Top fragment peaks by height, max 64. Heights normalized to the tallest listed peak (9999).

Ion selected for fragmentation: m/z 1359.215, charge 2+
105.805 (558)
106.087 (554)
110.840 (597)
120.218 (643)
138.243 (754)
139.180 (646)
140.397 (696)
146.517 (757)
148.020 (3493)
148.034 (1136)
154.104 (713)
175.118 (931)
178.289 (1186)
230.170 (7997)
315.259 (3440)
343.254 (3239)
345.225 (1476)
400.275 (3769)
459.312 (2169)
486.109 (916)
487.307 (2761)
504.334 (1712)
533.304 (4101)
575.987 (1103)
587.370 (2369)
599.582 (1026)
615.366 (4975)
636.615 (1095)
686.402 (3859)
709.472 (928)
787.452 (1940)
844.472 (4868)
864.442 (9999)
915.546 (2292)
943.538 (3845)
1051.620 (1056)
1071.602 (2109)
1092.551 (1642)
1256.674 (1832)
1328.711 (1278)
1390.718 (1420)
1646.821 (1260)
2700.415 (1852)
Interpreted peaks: y1 = 175.118, y3 = 345.225, y5 = 533.304, y8 = 864.442, y10 = 1092.551, y13 = 1390.718, y16 = 1646.821, b1 = 343.254, b2 = 400.275, b3 = 487.307, b4 = 615.366, b5 = 686.402, b6 = 787.452, b7 = 844.472, b8 = 943.538, b9 = 1071.602, b11 = 1256.674, a1 = 315.259, a3 = 459.312, a4 = 587.370, a8 = 915.546, cleaved tag = 230.170
Candidate peptides:
  [TMT6plex]-LGSQATGVQGQAGQLLDTTESTLGR: 99%
Mods: a TMT 6/10/11-plex tag on the N-terminus; Formula: C110[13C]4H194N33[15N]O42; Explained intensity: 76%; Order not shown by the fragments: G10-Q11, G13-L15, L16-D17, T18-E20, S21-T22, L23-G24

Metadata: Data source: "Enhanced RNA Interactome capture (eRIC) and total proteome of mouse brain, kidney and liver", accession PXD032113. Sample from Mus musculus. Experimental condition: strain: C57BL/6J; genotype: wild type. The enzyme used for digestion was trypsin. Spectra from Orbitrap Fusion Lumos.